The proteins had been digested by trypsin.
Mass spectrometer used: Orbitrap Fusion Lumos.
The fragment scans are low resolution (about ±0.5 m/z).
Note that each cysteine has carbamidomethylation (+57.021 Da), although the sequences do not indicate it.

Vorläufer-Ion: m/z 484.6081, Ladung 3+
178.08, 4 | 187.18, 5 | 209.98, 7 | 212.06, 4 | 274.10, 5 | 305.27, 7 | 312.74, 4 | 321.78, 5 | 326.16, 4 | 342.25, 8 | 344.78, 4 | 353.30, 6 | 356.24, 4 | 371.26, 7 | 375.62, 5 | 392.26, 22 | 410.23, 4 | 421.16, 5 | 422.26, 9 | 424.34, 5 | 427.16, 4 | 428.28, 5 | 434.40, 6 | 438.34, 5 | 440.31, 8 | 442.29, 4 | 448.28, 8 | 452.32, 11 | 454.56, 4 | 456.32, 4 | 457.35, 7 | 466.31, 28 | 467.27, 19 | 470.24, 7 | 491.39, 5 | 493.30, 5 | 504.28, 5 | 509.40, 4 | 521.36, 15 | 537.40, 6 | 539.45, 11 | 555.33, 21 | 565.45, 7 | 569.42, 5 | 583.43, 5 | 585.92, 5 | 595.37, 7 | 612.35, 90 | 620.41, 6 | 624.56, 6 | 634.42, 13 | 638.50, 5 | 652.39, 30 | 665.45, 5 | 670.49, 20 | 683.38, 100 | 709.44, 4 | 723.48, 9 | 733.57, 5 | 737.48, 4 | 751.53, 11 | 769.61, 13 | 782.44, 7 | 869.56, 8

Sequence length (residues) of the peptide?
Residues: 14.

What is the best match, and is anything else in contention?
ELKVISVAGYSGTK
Estimated probability: 99%

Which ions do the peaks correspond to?
305.27 is y3 | 392.26 is y4 | 555.33 is y5 | 612.35 is y6 | 683.38 is y7 | 342.25 is y7 2+ | 782.44 is y8 | 869.56 is y9 | 371.26 is b3 | 470.24 is b4 | 583.43 is b5 | 670.49 is b6 | 769.61 is b7 | 353.30 is b3-H2O | 452.32 is b4-H2O | 652.39 is b6-H2O | 751.53 is b7-H2O | 440.31 is b9-H2O 2+

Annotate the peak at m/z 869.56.
m/z 869.56 represents y9, namely the last 9 residues (SVAGYSGTK), charge 1+.

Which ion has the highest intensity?
m/z 683.38 is assigned as y7, that is, the last 7 residues (AGYSGTK), charge 1+.